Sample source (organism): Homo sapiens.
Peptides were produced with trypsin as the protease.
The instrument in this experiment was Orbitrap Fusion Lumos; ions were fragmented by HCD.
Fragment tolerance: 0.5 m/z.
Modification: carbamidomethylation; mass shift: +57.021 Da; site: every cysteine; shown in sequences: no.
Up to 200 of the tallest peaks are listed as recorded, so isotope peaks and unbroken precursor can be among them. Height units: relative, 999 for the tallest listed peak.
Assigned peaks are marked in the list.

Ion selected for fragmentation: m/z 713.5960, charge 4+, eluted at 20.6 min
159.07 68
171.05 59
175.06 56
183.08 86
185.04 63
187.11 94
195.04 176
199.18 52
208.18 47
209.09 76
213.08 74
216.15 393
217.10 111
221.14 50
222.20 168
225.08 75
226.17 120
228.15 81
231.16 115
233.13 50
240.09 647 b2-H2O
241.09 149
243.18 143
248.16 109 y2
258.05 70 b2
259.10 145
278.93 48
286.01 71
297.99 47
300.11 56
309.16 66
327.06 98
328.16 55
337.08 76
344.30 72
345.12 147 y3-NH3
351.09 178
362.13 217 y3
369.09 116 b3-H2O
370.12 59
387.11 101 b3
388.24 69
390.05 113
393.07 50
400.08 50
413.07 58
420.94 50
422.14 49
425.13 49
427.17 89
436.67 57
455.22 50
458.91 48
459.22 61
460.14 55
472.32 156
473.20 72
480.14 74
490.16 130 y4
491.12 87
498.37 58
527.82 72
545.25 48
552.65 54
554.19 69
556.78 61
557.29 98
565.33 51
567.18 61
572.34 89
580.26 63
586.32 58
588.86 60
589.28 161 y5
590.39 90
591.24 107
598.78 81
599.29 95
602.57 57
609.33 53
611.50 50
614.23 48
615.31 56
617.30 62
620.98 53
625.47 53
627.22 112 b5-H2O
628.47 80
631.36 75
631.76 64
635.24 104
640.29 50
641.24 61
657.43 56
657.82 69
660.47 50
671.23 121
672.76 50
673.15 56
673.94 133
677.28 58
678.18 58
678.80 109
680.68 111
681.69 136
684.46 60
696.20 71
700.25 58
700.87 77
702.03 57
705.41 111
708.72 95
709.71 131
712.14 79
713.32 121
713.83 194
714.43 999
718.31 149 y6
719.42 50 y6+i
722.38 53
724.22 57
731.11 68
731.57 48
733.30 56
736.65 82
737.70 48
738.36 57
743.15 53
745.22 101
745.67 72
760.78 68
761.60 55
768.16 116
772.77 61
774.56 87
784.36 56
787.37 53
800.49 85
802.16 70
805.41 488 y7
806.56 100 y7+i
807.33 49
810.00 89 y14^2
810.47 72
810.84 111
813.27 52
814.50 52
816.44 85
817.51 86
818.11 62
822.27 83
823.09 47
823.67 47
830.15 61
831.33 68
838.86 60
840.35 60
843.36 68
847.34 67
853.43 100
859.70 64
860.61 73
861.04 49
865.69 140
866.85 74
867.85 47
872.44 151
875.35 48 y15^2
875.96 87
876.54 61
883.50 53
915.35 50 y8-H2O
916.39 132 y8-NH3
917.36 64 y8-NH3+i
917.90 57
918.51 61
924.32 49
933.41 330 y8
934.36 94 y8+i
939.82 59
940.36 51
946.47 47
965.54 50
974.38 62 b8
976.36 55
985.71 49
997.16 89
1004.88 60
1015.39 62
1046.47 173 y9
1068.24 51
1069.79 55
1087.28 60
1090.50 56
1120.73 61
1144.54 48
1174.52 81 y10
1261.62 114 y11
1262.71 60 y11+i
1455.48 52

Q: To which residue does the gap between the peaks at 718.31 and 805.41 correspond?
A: A residue mass of 87.03, that of serine (S), matches the observed gap of 87.10.

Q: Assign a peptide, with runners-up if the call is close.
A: EKEEESQNKMEEVSKLQSEVQNTK
Estimated confidence: very strong

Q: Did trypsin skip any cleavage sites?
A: No cut occurred after K2, K9 and K15, so the count is 3.

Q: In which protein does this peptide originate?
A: Uveal autoantigen with coiled-coil domains and ankyrin repeats (UACA, Q9BZF9), residues 1189 to 1212.

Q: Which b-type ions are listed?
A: b2, b3 and b8.

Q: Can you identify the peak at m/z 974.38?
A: mz=974.38; ion=b8; description=the first 8 residues (EKEEESQN), charge 1+